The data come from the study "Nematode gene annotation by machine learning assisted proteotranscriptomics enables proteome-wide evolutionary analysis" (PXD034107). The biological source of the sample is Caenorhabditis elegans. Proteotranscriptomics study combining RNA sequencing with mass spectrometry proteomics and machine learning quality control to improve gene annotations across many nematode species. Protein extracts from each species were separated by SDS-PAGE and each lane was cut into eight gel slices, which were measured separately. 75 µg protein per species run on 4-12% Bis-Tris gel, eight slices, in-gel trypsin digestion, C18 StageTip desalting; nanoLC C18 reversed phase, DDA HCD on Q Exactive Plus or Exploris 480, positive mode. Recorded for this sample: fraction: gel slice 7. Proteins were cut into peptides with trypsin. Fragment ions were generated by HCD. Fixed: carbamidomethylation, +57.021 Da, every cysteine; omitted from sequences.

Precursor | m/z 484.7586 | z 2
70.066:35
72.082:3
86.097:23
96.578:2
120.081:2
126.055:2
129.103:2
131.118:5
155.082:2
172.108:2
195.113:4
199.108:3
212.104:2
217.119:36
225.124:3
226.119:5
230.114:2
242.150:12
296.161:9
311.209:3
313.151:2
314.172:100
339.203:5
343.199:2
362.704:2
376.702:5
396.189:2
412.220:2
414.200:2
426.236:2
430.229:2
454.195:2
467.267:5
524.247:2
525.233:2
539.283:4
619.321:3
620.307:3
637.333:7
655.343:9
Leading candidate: IQTSPGAPPT - 99%
Chemical formula: C42H69N11O15
Mass error: +5.3 ppm
Explained intensity: 83%
Cleavages seen: 5 of 9
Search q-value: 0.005
Neutral mass: 967.503 Da
Peak labels:
314.17  y3
217.12  y2
70.07  Imm-P
86.10  Imm-L/I
242.15  b2
296.16  y3-H2O
655.34  b7
637.33  b7-H2O
226.12  int(PGA)
539.28  y6
195.11  int(PP)
225.12  b2-NH3
199.11  y2-H2O
343.20  b3
412.22  b4-H2O
414.20  int(QTSP)
230.11  int(QT)
155.08  int(PG)
313.15  int(SPGA)
430.23  b4
212.10  int(QT-H2O)